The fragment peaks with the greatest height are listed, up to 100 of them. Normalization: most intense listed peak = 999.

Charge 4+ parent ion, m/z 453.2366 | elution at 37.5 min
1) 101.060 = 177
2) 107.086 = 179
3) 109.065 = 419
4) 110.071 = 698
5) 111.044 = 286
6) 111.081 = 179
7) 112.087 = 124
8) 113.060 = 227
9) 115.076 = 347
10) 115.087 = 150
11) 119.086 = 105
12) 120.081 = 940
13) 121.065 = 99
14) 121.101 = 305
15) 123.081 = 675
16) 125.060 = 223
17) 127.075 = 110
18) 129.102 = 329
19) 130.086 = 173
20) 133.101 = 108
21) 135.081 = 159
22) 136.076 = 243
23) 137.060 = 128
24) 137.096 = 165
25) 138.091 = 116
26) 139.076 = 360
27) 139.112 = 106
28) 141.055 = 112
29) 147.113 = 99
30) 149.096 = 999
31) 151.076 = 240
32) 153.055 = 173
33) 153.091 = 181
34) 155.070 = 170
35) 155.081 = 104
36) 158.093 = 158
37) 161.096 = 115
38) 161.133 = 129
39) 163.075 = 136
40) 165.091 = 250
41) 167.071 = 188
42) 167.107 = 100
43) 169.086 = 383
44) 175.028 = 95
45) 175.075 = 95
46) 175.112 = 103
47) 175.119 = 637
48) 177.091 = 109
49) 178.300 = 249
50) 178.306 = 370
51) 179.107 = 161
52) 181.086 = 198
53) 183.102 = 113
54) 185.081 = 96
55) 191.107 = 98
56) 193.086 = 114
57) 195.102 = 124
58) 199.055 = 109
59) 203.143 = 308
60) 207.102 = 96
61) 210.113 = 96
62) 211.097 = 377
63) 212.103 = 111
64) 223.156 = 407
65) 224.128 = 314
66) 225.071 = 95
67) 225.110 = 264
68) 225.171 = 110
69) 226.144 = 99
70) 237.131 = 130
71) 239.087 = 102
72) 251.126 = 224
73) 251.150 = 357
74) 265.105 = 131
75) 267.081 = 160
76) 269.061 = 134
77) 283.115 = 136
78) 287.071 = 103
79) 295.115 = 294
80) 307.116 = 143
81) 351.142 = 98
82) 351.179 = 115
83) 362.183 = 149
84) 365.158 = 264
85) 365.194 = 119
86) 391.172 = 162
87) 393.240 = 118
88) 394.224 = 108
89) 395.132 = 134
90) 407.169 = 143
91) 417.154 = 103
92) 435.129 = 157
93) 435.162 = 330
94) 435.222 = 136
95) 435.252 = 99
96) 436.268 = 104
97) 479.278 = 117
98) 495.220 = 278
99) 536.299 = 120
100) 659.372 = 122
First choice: HLEDFPNAAREELIR [90%]
Mods: none
Elemental formula: C79H124N24O25
Calculated mass: 1808.9169 Da
Mass error: +0.2 ppm
Source protein: Proteasome subunit alpha type (O3P69_001693, A0AAW0V3U1)
Residues: 175-189
Residues the ladder does not order: H1-L2, E3-D4, F5-P6, A8-R10, E11-I14
Interpreted peaks: 110.071 -> Imm-H; 112.087 -> Imm-R-17; 120.081 -> Imm-F; 158.093 -> y1-17; 175.119 -> y1; 223.156 -> a2; 251.150 -> b2; 362.183 -> b3-18; 479.278 -> y8^2; 495.220 -> b4; 536.299 -> y9^2; 659.372 -> y5

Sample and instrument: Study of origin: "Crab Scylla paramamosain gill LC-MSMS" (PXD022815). Taxonomy: Scylla paramamosain. Protease for the digest: trypsin. Data were collected with HCD fragmentation on Orbitrap Fusion Lumos.